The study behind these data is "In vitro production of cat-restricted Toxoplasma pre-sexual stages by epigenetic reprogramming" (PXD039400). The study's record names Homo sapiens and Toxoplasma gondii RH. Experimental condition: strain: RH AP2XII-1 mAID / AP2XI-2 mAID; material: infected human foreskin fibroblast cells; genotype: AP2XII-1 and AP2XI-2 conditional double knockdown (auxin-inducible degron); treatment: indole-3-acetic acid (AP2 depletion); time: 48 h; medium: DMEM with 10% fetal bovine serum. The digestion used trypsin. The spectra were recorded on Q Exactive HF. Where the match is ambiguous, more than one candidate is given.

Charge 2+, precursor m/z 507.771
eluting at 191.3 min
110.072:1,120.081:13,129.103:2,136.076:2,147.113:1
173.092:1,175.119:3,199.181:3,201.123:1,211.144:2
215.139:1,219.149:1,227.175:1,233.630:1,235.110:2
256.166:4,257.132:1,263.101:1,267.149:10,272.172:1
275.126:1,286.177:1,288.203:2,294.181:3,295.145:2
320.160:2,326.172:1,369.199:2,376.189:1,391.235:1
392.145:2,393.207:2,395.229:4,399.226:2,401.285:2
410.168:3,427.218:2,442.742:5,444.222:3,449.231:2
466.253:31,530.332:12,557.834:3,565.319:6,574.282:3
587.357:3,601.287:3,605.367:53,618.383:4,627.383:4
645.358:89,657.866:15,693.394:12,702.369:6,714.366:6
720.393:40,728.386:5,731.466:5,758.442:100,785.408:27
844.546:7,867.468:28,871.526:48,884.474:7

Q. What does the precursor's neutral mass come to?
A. 1013.527 Da; that is (m/z − 1.00728) times 2.

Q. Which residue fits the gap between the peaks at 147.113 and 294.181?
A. Measured gap 147.068 versus residue mass 147.068: a match to phenylalanine (F).

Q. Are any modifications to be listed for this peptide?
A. Modifications to report: none.

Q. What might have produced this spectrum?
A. FFDPLTFK - 99%

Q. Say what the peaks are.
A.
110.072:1 [?],120.081:13 [immonium F],129.103:2 [y1-H2O],136.076:2 [?],147.113:1 [y1]
173.092:1 [?],175.119:3 [?],199.181:3 [?],201.123:1 [?],211.144:2 [?]
215.139:1 [?],219.149:1 [?],227.175:1 [?],233.630:1 [?],235.110:2 [?]
256.166:4 [?],257.132:1 [?],263.101:1 [?],267.149:10 [a2],272.172:1 [?]
275.126:1 [?],286.177:1 [?],288.203:2 [?],294.181:3 [y2],295.145:2 [b2]
320.160:2 [?],326.172:1 [int(DPL)],369.199:2 [?],376.189:1 [?],391.235:1 [?]
392.145:2 [?],393.207:2 [?],395.229:4 [y3],399.226:2 [?],401.285:2 [?]
410.168:3 [b3],427.218:2 [int(DPLT)],442.742:5 [?],444.222:3 [?],449.231:2 [?]
466.253:31 [?],530.332:12 [?],557.834:3 [?],565.319:6 [?],574.282:3 [?]
587.357:3 [y5-H2O],601.287:3 [?],605.367:53 [y5],618.383:4 [?],627.383:4 [?]
645.358:89 [?],657.866:15 [?],693.394:12 [?],702.369:6 [?],714.366:6 [?]
720.393:40 [y6],728.386:5 [?],731.466:5 [?],758.442:100 [?],785.408:27 [?]
844.546:7 [?],867.468:28 [y7],871.526:48 [?],884.474:7 [?]
Further peaks fit a co-eluting peptide: AALLDEILR (2+), giving 175.119 (y1) | 256.166 (b3) | 288.203 (y2) | 401.285 (y3) | 530.332 (y4) | 645.358 (y5) | 758.442 (y6) | 871.526 (y7)